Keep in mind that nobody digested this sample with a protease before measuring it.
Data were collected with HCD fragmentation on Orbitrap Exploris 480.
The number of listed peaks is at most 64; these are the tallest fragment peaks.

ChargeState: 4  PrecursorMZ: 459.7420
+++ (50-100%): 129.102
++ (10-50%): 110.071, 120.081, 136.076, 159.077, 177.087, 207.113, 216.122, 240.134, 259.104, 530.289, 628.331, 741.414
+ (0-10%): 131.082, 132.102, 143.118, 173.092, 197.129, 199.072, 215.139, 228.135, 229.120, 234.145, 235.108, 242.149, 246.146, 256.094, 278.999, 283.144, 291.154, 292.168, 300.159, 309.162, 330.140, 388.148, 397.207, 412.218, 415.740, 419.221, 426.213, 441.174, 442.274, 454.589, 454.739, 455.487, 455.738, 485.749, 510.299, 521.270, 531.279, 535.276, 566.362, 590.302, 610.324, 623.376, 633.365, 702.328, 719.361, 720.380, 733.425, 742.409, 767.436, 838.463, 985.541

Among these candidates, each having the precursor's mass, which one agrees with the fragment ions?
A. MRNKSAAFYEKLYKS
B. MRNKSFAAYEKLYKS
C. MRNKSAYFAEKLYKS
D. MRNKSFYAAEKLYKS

Choice C, MRNKSAYFAEKLYKS. Matched b and y ions per candidate: 9 for A, 9 for B, 12 for C and 10 for D.

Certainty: secure
Peak annotations: 136.076 [Y immonium], 120.081 [F immonium], 530.289 [b4], 234.145 [y2], 510.299 [y4], 397.207 [y3], 455.487 [precursor-NH3 4+], 309.162 [b5 2+], 455.738 [precursor-NH3 4+ 13C], 426.213 [b7 2+], 838.463 [y7], 985.541 [y8], 767.436 [y6], 610.324 [y10 2+], 720.380 [b12 2+], 535.276 [b9 2+], 300.159 [b5-H2O 2+]